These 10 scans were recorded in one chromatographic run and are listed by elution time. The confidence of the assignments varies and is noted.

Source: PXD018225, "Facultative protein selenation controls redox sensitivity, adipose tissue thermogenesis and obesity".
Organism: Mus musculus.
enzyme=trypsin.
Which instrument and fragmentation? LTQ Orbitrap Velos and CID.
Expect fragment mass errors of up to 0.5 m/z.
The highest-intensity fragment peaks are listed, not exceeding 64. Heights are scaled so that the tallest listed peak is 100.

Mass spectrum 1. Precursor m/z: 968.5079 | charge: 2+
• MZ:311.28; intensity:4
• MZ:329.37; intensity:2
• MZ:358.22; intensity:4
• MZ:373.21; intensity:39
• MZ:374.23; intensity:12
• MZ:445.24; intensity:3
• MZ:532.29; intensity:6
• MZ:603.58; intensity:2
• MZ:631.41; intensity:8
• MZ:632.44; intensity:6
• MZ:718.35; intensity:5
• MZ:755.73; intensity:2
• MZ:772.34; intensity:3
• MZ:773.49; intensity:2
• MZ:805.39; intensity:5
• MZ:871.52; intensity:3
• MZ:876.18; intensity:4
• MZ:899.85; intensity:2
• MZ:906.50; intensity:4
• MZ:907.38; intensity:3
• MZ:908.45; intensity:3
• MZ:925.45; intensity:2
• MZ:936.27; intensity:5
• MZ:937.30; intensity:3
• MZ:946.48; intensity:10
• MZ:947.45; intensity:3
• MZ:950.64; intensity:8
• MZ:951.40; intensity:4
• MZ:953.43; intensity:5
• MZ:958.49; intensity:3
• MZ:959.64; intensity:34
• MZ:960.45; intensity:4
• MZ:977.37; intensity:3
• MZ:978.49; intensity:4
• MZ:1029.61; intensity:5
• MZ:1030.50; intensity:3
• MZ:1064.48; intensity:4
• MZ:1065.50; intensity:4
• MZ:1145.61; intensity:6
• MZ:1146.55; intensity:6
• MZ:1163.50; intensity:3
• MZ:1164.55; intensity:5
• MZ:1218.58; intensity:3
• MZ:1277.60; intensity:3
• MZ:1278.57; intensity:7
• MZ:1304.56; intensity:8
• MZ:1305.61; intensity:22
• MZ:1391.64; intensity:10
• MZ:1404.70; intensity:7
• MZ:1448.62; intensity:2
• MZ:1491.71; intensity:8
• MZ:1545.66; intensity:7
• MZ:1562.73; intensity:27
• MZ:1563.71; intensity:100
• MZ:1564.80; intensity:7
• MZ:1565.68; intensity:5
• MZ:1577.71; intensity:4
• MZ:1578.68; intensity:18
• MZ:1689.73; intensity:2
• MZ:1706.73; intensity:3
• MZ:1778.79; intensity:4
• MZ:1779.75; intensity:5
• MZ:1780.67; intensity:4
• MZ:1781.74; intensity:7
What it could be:
1. (tmt)-QSSVSSTASVNLGDPTR as its M+1 isotope: 0.90
2. (tmt)-QSSVSSTASVN(deam)LGDPTR: 0.10
Molecular formula: C76[13C]4H136N23[15N]O31; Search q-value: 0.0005
Annotation (top candidate):
| m/z | ion |
|---|---|
| 358.22 | b1 |
| 373.21 | y3 |
| 374.23 | y3 M+1 |
| 445.24 | b2 |
| 532.29 | b3 |
| 631.41 | b4 |
| 718.35 | b5 |
| 772.34 | y7 |
| 805.39 | b6 |
| 871.52 | y8 |
| 906.50 | b7 |
| 958.49 | y9 |
| 977.37 | b8 |
| 1029.61 | y10 |
| 1030.50 | y10 M+1 |
| 1064.48 | b9 |
| 1145.61 | b10-H2O |
| 1146.55 | b10-NH3 |
| 1163.50 | b10 |
| 1277.60 | b11 |
| 1304.56 | y13 |
| 1545.66 | b14-NH3 |
| 1562.73 | b14 |
| 1577.71 | y16 |

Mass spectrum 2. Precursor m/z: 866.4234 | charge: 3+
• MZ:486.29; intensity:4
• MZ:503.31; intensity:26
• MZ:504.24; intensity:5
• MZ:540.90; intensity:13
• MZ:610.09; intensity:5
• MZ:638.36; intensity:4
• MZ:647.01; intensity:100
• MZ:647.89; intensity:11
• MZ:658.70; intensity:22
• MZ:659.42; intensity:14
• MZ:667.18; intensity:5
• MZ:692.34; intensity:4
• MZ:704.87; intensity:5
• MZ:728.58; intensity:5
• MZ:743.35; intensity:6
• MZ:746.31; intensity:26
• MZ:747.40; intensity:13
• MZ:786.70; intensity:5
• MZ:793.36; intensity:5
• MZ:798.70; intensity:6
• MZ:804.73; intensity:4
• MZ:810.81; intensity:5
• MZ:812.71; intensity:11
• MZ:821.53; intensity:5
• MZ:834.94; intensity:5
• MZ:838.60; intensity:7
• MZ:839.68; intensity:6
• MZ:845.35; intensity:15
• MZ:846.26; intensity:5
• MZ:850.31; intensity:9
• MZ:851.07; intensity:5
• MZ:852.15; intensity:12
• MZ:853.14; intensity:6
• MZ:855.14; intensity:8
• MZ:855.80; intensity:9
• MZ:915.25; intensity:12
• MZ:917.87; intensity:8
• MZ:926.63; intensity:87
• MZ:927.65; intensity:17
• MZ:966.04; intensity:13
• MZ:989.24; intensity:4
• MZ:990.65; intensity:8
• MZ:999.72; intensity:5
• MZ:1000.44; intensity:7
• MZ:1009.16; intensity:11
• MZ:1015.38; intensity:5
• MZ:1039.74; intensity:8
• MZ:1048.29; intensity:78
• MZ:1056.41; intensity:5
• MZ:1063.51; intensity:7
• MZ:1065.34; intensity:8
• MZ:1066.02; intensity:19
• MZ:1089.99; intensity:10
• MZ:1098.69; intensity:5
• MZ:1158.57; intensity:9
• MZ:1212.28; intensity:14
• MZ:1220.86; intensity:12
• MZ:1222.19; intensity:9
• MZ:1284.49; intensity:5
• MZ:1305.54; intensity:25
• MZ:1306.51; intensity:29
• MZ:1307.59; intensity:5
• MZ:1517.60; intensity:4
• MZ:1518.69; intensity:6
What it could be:
1. (tmt)-NNYATMRPDSTE(me)IDQDTINR: 0.75
2. (tmt)-NNYATMRPDSTEID(me)QDTINR: 0.05
3. other: 0.20
Annotation (top candidate):
| m/z | ion |
|---|---|
| 486.29 | y4-NH3 |
| 503.31 | y4 |
| 504.24 | y4 M+1 |
| 540.90 | b7(2+) |
| 610.09 | y10(2+) |
| 647.01 | b9(2+) |
| 692.34 | b4 |
| 746.31 | y6 |
| 747.40 | y6 M+1 |
| 793.36 | b5 |
| 812.71 | b12(2+) |
| 917.87 | b14-NH3(2+) or b14-H2O(2+) |
| 926.63 | b14(2+) |
| 989.24 | y17(2+) |
| 990.65 | b15(2+) |
| 1048.29 | b16(2+) |
| 1063.51 | b7-NH3 |
| 1089.99 | b17-NH3(2+) or b17-H2O(2+) |
| 1098.69 | b17(2+) |
| 1212.28 | b19(2+) |
| 1305.54 | y11 |
| 1517.60 | y13 |

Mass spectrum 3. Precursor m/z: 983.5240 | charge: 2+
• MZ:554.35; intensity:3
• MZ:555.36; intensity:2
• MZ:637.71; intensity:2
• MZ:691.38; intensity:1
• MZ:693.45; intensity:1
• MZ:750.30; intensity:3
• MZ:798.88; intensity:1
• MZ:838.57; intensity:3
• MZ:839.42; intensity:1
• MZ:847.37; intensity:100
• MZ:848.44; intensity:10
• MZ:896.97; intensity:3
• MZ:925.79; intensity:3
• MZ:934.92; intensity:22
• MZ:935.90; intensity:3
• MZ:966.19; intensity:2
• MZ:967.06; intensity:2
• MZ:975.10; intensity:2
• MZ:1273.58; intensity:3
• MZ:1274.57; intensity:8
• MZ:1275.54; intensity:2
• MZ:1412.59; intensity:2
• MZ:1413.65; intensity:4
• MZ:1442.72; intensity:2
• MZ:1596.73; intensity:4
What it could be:
1. SSVPPGPAPPLQFHPQGPR: 0.99
Molecular formula: C90H136N26O24
Annotation:
| m/z | ion |
|---|---|
| 554.35 | y5 |
| 637.71 | y11(2+) |
| 691.38 | y6 |
| 750.30 | y14(2+) |
| 838.57 | y7 |
| 839.42 | y7 M+1 |
| 847.37 | y16(2+) |
| 1273.58 | y11 |

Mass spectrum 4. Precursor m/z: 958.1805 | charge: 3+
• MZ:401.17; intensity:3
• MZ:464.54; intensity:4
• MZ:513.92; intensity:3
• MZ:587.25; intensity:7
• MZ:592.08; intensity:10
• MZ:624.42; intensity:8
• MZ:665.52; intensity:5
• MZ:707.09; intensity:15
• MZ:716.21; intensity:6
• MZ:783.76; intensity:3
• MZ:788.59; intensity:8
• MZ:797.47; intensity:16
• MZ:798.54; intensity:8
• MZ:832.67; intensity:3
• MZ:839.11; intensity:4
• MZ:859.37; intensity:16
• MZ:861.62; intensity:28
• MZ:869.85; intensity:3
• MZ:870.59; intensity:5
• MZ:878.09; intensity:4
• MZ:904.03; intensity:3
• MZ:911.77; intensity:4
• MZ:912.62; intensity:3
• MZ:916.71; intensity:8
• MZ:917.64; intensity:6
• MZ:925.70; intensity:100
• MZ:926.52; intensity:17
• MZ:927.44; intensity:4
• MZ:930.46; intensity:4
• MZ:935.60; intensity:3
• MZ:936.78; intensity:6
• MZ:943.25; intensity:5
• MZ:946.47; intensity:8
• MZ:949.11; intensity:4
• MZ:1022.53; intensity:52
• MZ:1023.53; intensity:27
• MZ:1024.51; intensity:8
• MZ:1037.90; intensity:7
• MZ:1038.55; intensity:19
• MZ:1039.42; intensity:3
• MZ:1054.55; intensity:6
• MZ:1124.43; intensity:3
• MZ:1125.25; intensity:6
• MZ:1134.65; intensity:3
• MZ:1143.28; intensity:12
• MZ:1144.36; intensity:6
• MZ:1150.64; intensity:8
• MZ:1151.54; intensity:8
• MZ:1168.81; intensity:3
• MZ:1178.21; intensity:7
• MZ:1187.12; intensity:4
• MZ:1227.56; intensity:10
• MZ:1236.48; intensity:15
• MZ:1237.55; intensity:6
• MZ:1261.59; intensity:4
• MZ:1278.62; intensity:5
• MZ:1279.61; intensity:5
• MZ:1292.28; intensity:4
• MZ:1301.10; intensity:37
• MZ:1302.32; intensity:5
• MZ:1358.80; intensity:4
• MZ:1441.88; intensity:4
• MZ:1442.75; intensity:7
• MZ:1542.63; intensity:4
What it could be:
1. (tmt)-LGHSPPHVQFTYQQPQ(deam)PLSVEPR: 0.75
2. (tmt)-LGHSPPHVQFTYQQPQPLSVEPR as its M+1 isotope: 0.10
3. other: 0.15
Annotation (top candidate):
| m/z | ion |
|---|---|
| 401.17 | y3 |
| 587.25 | y5 |
| 592.08 | b9(2+) |
| 624.42 | b4 |
| 665.52 | b10(2+) |
| 707.09 | b11-H2O(2+) |
| 788.59 | b12-H2O(2+) |
| 797.47 | y7 |
| 798.54 | y7 M+1 |
| 861.62 | b13(2+) |
| 916.71 | b14-H2O(2+) |
| 925.70 | b14(2+) |
| 926.52 | y8 |
| 927.44 | y8 M+1 |
| 1023.53 | y9 |
| 1024.51 | y9 M+1 |
| 1038.55 | b16(2+) |
| 1054.55 | b8 |
| 1125.25 | y19(2+) |
| 1151.54 | y10 |
| 1168.81 | y20(2+) |
| 1187.12 | b19(2+) |
| 1227.56 | b20-H2O(2+) |
| 1279.61 | y11 |
| 1301.10 | b21(2+) |
| 1442.75 | y12 |

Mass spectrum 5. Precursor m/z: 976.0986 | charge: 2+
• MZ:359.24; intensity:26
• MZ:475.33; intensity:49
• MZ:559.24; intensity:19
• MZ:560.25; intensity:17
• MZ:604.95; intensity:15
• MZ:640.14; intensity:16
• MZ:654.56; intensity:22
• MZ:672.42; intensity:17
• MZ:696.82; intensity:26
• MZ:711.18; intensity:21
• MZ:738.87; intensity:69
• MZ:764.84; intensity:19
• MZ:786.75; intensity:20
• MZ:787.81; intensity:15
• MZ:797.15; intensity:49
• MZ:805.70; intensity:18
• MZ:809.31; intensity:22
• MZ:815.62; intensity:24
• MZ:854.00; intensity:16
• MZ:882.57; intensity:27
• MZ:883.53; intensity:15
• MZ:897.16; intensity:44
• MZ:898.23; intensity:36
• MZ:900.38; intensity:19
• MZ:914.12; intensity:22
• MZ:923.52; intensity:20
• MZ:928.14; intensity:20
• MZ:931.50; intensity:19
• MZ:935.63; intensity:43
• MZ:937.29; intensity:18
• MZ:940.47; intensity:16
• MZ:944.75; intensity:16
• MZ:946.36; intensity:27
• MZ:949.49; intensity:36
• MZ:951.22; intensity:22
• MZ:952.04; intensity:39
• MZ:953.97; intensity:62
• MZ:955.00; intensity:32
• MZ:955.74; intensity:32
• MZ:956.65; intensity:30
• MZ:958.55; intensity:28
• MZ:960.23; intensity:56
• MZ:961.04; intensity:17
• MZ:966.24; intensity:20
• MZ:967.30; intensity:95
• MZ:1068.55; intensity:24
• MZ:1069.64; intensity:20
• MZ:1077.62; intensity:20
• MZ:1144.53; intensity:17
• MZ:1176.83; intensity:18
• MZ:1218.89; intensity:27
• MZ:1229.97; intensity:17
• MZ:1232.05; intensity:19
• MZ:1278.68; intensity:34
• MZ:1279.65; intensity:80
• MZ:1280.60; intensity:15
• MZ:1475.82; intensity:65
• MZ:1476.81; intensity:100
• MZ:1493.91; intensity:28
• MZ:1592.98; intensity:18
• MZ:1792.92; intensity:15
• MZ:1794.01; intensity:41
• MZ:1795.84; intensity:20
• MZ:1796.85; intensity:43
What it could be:
1. (tmt)-EVTLPLPRPQDVK(tmt) as its M+1 isotope: 0.98
Molecular formula: C83[13C]8H154N20[15N]2O24; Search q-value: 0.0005
Annotation:
| m/z | ion |
|---|---|
| 359.24 | b1 |
| 475.33 | y2 |
| 559.24 | b3 |
| 640.14 | y9(2+) |
| 654.56 | b4-H2O |
| 672.42 | b4 |
| 696.82 | y10(2+) |
| 815.62 | y5 |
| 882.57 | b6 |
| 883.53 | b6 M+1 |
| 1068.55 | y7 |
| 1069.64 | y7 M+1 |
| 1278.68 | y9 |
| 1475.82 | b11 |

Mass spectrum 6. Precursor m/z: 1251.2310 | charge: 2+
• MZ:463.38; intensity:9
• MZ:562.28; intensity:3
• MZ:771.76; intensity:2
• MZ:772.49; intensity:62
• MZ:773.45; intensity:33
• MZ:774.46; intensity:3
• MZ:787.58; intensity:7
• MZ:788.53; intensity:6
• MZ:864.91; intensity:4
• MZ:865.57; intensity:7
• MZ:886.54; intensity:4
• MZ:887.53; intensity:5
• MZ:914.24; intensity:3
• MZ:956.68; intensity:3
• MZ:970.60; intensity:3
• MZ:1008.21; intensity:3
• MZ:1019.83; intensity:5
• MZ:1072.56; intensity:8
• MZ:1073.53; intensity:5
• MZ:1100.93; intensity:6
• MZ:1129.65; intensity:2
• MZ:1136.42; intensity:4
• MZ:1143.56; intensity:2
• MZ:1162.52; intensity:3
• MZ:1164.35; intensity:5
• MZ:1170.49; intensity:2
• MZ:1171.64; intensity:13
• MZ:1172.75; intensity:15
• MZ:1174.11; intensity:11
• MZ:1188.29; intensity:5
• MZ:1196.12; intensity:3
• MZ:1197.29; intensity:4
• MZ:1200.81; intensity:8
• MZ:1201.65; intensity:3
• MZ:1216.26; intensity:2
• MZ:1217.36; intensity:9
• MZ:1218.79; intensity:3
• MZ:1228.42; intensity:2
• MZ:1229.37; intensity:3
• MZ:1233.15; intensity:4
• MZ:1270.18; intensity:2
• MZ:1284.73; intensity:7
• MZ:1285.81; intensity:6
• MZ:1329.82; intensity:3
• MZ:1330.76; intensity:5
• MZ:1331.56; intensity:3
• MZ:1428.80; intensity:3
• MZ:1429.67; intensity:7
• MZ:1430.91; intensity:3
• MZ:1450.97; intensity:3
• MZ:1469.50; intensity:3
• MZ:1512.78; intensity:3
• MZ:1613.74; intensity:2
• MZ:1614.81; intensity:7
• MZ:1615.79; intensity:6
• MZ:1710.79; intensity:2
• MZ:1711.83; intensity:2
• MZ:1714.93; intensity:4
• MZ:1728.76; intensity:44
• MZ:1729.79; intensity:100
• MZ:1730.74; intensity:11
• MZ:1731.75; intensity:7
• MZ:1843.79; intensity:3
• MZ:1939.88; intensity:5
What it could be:
1. (tmt)-AK(tmt)EVGEVLC(nem)TDPLVSK(tmt) as its M+1 isotope: 0.99
Molecular formula: C103[13C]12H193N22[15N]3O33S; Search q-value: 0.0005
Annotation:
| m/z | ion |
|---|---|
| 463.38 | y2 |
| 562.28 | y3 |
| 772.49 | y5 |
| 773.45 | y5 M+1 |
| 787.58 | b3 |
| 886.54 | b4 |
| 887.53 | y6 |
| 970.60 | y7-H2O |
| 1072.56 | b6 |
| 1073.53 | b6 M+1 |
| 1171.64 | b7 |
| 1284.73 | b8 |
| 1285.81 | b8 M+1 |
| 1329.82 | y9 |
| 1428.80 | y10 |
| 1512.78 | b9 |
| 1613.74 | b10 |
| 1614.81 | y12 |
| 1615.79 | y12 M+1 |
| 1710.79 | b11-H2O |
| 1728.76 | b11 |

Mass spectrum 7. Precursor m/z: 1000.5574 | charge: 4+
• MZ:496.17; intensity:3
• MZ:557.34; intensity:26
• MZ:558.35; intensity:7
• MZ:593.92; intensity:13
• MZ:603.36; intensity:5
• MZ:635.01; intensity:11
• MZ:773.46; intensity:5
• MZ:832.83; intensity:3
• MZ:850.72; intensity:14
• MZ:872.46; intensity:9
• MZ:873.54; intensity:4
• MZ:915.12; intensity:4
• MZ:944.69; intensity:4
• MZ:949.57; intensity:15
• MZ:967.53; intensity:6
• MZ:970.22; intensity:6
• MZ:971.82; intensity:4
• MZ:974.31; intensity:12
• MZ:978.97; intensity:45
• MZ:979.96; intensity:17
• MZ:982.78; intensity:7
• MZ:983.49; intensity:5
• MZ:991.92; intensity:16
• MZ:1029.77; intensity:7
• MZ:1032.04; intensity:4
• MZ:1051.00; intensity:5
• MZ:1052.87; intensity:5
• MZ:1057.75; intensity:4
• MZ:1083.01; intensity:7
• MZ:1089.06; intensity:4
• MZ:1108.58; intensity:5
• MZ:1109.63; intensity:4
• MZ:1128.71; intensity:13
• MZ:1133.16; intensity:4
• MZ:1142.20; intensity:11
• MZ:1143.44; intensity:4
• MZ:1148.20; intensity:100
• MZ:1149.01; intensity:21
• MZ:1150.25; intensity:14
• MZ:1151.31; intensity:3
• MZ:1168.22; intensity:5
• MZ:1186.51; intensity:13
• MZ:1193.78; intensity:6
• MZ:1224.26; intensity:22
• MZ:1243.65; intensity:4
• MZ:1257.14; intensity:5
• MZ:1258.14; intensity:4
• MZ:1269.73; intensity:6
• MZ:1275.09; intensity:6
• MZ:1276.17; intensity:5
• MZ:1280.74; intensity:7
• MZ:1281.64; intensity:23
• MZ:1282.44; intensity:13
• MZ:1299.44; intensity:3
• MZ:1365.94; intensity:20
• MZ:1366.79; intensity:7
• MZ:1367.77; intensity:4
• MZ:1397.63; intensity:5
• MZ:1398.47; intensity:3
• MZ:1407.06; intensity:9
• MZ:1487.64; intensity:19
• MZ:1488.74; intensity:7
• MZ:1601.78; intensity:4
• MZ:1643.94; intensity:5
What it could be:
1. (tmt)-VIDPVTGK(tmt)PC(nem)AGTAYLESPLSEPREELK(tmt)VS as its M+1 isotope: 0.99
Molecular formula: C170[13C]12H296N39[15N]3O55S; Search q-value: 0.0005
Annotation:
| m/z | ion |
|---|---|
| 557.34 | b3 |
| 558.35 | b3 M+1 |
| 593.92 | y8(2+) |
| 635.01 | b8(2+) |
| 850.72 | y13(2+) |
| 915.12 | y14(2+) |
| 971.82 | y15(2+) |
| 1148.20 | y27(3+) |
| 1186.51 | y8 or y28(3+) |
| 1193.78 | b18(2+) |
| 1224.26 | y29(3+) |
| 1365.94 | b9 or y22(2+) |
| 1407.06 | b22(2+) |

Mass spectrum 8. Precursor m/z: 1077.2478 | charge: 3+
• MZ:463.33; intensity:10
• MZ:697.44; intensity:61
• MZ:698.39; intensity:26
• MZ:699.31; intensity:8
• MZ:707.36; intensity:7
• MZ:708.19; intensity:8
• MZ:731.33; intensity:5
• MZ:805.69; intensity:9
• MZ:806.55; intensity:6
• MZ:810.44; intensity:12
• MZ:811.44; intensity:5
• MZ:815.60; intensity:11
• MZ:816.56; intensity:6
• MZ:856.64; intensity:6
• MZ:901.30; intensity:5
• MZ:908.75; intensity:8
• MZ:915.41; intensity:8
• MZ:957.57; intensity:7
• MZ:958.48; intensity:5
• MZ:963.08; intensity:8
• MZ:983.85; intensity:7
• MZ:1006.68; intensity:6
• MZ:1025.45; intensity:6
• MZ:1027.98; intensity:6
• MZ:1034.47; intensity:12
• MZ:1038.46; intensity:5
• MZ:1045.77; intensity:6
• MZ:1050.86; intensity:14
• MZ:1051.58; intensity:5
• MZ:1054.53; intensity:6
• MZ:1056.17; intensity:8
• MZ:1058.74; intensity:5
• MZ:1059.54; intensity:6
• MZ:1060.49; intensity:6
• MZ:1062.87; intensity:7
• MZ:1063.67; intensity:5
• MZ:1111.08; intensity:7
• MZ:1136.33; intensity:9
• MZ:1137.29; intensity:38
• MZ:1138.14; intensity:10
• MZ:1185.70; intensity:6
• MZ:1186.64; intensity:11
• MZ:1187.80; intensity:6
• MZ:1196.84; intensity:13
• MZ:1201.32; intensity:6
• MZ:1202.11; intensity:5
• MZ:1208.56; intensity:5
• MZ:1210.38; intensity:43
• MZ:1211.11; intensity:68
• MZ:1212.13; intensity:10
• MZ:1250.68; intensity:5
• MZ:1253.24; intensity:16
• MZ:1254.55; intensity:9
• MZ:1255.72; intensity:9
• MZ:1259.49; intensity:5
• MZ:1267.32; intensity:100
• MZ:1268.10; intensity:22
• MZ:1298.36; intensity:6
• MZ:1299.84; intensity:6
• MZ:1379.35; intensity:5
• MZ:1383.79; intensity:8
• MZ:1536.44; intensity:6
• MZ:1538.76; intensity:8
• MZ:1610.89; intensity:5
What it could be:
1. (tmt)-K(tmt)LDSLGLC(nem)PVSC(nem)SMEFIPHSK(tmt) as its M+1 isotope: 0.99
Molecular formula: C136[13C]12H237N30[15N]3O40S3; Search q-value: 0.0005
Annotation:
| m/z | ion |
|---|---|
| 463.33 | y2 |
| 697.44 | y4 |
| 698.39 | y4 M+1 |
| 805.69 | b10(2+) or y18(3+) |
| 810.44 | y5 or y11(2+) |
| 815.60 | b3 |
| 816.56 | b3 M+1 |
| 908.75 | y13(2+) |
| 957.57 | y6 |
| 958.48 | y6 M+1 |
| 963.08 | b12(2+) |
| 1006.68 | b13(2+) |
| 1136.33 | b15(2+) |
| 1185.70 | b7 |
| 1210.38 | b16(2+) |
| 1383.79 | b19(2+) |

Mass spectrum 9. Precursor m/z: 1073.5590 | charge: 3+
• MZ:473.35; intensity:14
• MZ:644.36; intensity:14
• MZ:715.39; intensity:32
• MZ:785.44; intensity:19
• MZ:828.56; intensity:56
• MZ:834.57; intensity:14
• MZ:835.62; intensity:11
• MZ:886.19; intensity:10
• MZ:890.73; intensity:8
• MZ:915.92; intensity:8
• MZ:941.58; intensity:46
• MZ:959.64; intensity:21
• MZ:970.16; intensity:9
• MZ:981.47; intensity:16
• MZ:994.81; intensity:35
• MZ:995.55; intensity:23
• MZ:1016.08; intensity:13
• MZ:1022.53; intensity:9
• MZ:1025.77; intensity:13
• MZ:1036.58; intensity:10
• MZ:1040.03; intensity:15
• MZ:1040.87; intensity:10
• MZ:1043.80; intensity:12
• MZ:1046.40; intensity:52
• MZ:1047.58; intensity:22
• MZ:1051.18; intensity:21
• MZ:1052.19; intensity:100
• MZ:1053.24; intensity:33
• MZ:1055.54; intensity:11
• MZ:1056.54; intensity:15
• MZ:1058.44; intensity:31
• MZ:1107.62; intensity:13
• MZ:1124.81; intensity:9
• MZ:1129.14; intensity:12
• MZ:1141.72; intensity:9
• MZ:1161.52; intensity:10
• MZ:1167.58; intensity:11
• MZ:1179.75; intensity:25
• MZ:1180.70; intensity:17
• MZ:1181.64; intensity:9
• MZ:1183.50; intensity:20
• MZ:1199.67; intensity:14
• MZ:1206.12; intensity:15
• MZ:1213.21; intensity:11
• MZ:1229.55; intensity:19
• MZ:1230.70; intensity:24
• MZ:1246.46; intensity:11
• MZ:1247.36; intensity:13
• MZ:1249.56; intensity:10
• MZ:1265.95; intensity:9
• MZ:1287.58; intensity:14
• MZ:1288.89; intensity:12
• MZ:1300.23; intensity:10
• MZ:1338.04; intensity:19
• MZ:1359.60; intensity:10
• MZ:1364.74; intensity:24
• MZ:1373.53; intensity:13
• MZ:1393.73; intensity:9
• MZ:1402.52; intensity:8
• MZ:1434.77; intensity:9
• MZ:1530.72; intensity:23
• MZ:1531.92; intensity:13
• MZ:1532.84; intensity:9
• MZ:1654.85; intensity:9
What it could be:
1. (tmt)-LASLFGLDQATM(ox)GHGNEFFQYTAPK(tmt) as its M+1 isotope: 0.70
2. (tmt)-LASLFGLDQ(deam)ATM(ox)GHGNEFFQYTAPK(tmt): 0.25
Annotation (top candidate):
| m/z | ion |
|---|---|
| 473.35 | y2 |
| 834.57 | y12(2+) |
| 994.81 | b17(2+) |
| 1022.53 | y16(2+) |
| 1046.40 | b8 |
| 1047.58 | b8 M+1 |
| 1141.72 | b19(2+) |
| 1229.55 | y20(2+) |
| 1230.70 | y8 |
| 1287.58 | b21(2+) |
| 1338.04 | b22(2+) |
| 1359.60 | y9 |
| 1373.53 | b23(2+) |
| 1402.52 | y23(2+) |
| 1530.72 | y11 |
| 1531.92 | y11 M+1 |

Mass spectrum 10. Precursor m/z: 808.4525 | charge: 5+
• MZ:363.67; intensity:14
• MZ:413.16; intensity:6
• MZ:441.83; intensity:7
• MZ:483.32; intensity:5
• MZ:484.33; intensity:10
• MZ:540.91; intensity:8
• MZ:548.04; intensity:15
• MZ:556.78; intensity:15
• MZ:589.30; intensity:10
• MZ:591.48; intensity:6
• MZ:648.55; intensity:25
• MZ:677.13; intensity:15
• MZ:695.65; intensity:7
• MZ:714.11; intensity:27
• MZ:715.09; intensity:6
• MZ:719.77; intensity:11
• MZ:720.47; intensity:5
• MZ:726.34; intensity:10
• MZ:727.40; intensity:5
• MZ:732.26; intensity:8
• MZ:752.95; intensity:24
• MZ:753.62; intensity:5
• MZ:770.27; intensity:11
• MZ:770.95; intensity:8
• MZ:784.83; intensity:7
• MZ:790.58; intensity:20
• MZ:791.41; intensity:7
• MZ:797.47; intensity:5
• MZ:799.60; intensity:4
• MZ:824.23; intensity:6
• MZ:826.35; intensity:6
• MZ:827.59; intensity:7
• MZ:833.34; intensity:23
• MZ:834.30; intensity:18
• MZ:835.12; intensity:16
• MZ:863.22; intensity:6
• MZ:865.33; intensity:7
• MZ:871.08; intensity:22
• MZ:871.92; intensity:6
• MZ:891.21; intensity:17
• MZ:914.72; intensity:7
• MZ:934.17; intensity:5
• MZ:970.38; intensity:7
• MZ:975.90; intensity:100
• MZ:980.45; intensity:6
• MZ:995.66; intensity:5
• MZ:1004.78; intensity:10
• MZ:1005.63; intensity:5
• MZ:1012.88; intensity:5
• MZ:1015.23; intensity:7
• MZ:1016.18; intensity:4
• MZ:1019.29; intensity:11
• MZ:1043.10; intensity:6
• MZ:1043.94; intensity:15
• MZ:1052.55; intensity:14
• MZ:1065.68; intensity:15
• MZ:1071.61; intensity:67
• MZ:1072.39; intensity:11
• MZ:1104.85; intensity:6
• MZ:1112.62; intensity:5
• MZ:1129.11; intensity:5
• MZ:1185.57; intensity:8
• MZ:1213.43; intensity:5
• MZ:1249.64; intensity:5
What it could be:
1. (tmt)-LMDHVGTEPSMK(tmt)EDQVIQLMNTIFSK(tmt)K(tmt) as its M+2 isotope: 0.90
2. (tmt)-LMDHVGTEPSMK(tmt)EDQ(deam)VIQLMNTIFSK(tmt)K(tmt) as its M+1 isotope: 0.05
Molecular formula: C167[13C]16H303N39[15N]4O51S3; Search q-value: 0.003
Annotation (top candidate):
| m/z | ion |
|---|---|
| 363.67 | b4(2+) |
| 441.83 | b6(2+) |
| 484.33 | y4(2+) |
| 540.91 | y5(2+) |
| 556.78 | b8(2+) |
| 589.30 | b3 |
| 591.48 | y6(2+) |
| 648.55 | y7(2+) |
| 677.13 | b14(3+) |
| 719.77 | b15(3+) |
| 726.34 | b4 |
| 727.40 | b4 M+1 |
| 752.95 | b16(3+) |
| 790.58 | b17(3+) |
| 833.34 | b18(3+) |
| 891.21 | y11(2+) |
| 975.90 | y19(3+) |
| 1004.78 | y13(2+) |
| 1015.23 | b14(2+) |
| 1052.55 | y21(3+) |
| 1071.61 | y22(3+) |
| 1112.62 | b8 |